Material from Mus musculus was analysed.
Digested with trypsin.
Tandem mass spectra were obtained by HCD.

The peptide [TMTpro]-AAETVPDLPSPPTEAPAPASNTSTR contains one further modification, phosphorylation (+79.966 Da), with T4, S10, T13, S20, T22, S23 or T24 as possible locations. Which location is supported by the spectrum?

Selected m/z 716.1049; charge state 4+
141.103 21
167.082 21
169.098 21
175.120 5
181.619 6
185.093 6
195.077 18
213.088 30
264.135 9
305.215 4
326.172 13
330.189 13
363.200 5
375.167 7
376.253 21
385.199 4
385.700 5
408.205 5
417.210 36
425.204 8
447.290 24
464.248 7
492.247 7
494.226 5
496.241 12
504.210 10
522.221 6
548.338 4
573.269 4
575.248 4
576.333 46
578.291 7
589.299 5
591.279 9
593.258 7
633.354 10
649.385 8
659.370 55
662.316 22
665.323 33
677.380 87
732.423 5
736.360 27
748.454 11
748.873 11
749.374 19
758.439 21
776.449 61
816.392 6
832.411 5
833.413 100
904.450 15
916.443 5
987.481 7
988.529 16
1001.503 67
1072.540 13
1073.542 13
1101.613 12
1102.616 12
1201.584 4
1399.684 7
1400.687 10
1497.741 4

With the modification at S10, the peptide reads [TMTpro]-AAETVPDLPS[Phospho]PPTEAPAPASNTSTR. y15++ at 748.873 and y14 at 1399.684 can be matched with the modification on S10, but not with it on T13. The site that agrees with b4 at 677.380, b5 at 776.449 and b7 at 988.529 is S10 and not T4. On the basis of y8++ at 417.210, y8 at 833.413 and y10 at 1001.503, the site that fits is S10, not S20.

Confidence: high, 99%
Interpreted peaks: 141.103 [int AP-CO], 169.098 [int AP], 175.120 [y1], 185.093 [int PD-CO], 213.088 [int PD], 305.215 [tag ion], 326.172 [int PDL], 363.200 [y3], 376.253 [b1], 408.205 [y8-H2O++], 417.210 [y8++], 425.204 [int PPTE], 447.290 [b2], 464.248 [y4], 492.247 [y10-H2O++], 496.241 [int PPTEA], 548.338 [a3], 576.333 [b3], 578.291 [y5], 649.385 [a4], 659.370 [b4-H2O], 665.323 [y6], 677.380 [b4], 736.360 [y7], 748.454 [a5], 748.873 [y15++], 749.374 [y15++ iso1], 758.439 [b5-H2O], 776.449 [b5], 816.392 [y8-NH3], 833.413 [y8], 904.450 [y9], 988.529 [b7], 1001.503 [y10], 1072.540 [y11], 1073.542 [y11 iso1], 1101.613 [b8], 1102.616 [b8 iso1], 1201.584 [y12], 1399.684 [y14], 1400.687 [y14 iso1]